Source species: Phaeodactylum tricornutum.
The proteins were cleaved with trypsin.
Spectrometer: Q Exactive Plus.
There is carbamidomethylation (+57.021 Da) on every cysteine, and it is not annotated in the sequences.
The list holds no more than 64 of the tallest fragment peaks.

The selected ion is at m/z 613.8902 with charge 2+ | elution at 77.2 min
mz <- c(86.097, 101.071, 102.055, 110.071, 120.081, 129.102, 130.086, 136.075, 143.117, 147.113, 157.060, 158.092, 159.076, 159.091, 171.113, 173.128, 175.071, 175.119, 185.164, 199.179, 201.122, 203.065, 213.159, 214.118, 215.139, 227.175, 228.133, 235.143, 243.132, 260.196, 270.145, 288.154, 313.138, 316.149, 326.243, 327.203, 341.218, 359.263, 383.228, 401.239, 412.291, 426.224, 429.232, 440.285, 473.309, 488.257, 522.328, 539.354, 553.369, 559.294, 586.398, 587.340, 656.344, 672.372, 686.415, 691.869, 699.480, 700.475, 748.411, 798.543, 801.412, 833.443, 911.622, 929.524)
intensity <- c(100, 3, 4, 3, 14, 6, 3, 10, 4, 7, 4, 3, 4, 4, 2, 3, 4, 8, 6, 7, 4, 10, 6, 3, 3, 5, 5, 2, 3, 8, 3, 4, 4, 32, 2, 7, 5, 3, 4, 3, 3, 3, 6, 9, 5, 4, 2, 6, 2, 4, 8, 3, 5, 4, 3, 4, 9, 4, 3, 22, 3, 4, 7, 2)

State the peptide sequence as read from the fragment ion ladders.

Precursor: m/z 613.8902; charge: 2+; neutral mass: 1225.766 Da.

y ions read from the C-terminal end; the starting point is water plus a proton (19.018):
y1 147.113: +128.095 = K
y2 260.196: +113.083 = L/I
y3 359.263: +99.067 = V
y4 473.309: +114.046 = N
y5 586.398: +113.089 = L/I
y6 699.480: +113.082 = L/I
y7 798.543: +99.063 = V
y8 911.622: +113.079 = L/I
The last y ion falls 315.15 short of MH+, which corresponds to residues not identified by this step

b ions: N-terminus first, starting mass one proton (1.007):
b2 203.065: +202.058 = a gap that may be A + M, or D + S (this step gives no order)
b3 316.149: +113.084 = L/I
b4 429.232: +113.083 = L/I

Sequence with mass gaps: [gap 202.058]LLVLLNVLK. Read L as L or I.

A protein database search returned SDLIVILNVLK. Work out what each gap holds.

202.058 Da is SD, whose residues add up to 202.059.
The whole peptide comes to 1225.765 Da, against 1225.766 measured.

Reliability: high
Matched peaks:
m/z 147.113: y1
m/z 260.196: y2
m/z 359.263: y3
m/z 473.309: y4
m/z 586.398: y5
m/z 699.480: y6
m/z 798.543: y7
m/z 911.622: y8
m/z 203.065: b2
m/z 316.149: b3
m/z 429.232: b4
m/z 129.102: y1-H2O
m/z 130.086: y1-NH3
m/z 175.071: a2
m/z 288.154: a3
m/z 401.239: a4
m/z 185.164: int IV-CO
m/z 199.179: int LI-CO
m/z 213.159: int IV
m/z 214.118: int NV
m/z 227.175: int LI
m/z 228.133: int LN
m/z 326.243: int LIV
m/z 327.203: int LNV
m/z 341.218: int ILN
m/z 440.285: int VILN
m/z 86.097: immonium L/I